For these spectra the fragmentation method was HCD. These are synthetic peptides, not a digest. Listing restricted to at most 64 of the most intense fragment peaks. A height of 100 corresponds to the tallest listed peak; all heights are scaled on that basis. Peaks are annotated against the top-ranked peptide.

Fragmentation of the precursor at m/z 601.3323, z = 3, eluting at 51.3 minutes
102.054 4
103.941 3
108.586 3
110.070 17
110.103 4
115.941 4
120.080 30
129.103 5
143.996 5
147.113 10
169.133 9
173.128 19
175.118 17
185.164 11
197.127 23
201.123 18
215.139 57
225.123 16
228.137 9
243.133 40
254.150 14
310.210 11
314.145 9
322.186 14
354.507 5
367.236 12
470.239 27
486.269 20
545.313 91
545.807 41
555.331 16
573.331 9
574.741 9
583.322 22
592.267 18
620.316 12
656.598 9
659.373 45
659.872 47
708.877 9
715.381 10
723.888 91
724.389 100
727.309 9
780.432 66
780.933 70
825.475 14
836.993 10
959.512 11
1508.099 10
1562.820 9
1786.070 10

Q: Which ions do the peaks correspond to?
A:
175.12,y1 +R
322.19,y2 +F
620.32,y5 +PSN
545.31,y9++
659.37,y11++ +LD
723.89,y12++ +E
780.43,y13++ +I
243.13,b2 +EL
959.51,y8-NH3
715.38,y12-NH3++
225.12,b2-H2O
583.32,b10-NH3++
102.05,a1
215.14,a2
173.13,IS-CO internal
201.12,IS internal
120.08,imm. F
659.87,y11++ 13C
724.39,y12++ 13C
780.93,y13++ 13C

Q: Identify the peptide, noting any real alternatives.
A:
- ELIELDISLRPSNFR	99%

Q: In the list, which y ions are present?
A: y1, y2, y5, y9, y11, y12 and y13.

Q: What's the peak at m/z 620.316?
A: m/z 620.316: y5, the last 5 residues (PSNFR), charge 1+.

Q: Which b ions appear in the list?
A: b2.